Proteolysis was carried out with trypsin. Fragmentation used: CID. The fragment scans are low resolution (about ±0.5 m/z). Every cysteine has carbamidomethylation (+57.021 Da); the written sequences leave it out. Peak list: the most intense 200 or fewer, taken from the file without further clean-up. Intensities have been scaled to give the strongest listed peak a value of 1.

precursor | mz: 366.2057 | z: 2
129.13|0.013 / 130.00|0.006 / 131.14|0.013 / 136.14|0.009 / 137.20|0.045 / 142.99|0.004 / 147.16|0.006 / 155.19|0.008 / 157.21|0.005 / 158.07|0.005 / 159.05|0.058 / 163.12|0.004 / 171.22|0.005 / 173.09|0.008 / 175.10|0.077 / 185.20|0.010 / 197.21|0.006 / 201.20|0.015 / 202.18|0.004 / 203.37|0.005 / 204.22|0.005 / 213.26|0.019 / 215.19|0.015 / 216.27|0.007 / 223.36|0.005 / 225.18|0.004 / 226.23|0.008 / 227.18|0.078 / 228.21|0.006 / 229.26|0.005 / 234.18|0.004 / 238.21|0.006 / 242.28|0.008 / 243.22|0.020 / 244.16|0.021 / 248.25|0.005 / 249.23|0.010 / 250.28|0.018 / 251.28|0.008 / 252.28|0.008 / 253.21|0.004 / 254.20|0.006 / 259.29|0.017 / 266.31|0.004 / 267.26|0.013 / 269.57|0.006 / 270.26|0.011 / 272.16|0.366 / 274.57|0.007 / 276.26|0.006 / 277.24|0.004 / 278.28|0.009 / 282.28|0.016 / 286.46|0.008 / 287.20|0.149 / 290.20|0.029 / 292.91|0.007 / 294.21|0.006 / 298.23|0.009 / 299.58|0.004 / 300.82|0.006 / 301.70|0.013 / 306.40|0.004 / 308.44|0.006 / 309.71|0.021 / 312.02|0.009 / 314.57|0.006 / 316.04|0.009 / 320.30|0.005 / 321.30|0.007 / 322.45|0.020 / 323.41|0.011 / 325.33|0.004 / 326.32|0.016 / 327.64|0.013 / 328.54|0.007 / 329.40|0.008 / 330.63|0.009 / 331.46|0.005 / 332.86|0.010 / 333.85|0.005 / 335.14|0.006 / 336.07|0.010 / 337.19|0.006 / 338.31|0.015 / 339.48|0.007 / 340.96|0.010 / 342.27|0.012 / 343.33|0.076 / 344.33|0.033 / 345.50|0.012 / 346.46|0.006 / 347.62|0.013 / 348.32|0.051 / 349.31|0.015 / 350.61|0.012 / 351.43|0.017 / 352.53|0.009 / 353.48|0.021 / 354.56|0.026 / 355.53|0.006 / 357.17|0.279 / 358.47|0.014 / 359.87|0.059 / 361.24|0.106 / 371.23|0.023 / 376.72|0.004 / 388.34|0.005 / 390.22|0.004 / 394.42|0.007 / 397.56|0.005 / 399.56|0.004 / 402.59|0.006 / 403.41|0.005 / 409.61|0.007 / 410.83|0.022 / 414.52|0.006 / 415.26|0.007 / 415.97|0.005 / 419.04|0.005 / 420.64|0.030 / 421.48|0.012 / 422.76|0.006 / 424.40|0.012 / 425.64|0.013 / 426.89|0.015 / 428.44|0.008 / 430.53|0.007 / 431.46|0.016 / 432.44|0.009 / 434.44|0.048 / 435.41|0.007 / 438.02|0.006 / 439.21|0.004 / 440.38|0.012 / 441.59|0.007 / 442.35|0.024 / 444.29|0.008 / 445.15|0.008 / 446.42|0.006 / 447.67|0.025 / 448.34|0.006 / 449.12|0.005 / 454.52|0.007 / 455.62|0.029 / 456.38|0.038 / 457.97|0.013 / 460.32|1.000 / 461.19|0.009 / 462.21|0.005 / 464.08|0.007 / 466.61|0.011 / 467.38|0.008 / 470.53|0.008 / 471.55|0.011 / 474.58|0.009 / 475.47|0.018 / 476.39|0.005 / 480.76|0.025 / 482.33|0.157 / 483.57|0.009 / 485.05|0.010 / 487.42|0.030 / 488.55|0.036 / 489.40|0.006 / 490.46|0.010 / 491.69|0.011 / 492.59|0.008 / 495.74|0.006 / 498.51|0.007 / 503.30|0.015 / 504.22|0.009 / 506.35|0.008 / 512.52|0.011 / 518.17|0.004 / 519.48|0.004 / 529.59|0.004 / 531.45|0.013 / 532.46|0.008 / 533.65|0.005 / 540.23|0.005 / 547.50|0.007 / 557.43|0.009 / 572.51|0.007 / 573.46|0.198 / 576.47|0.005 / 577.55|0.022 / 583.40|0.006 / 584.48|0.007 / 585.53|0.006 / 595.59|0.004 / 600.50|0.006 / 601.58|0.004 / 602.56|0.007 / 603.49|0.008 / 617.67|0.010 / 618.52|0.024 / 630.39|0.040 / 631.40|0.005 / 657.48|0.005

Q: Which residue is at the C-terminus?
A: R, arginine.

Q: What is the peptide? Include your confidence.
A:
#1 TGIVADR [near certain, 99%]

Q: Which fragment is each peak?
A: y1 (175.10); y2 (290.20); y3 (361.24); y4 (460.32); y5 (573.46); y5^2 (287.20); y6 (630.39); b2 (159.05); b3 (272.16); b4 (371.23); a3 (244.16); prec-18^2 (357.17); y4 iso1 (461.19); y6 iso1 (631.40)

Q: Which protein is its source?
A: Alkyl hydroperoxide reductase subunit F (ahpF, P66012), residues 231 to 237.

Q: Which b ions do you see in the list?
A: b2, b3 and b4.

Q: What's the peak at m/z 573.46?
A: It is y5 at m/z 573.46: the last 5 residues (IVADR), charge 1+.

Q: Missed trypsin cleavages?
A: Count: 0.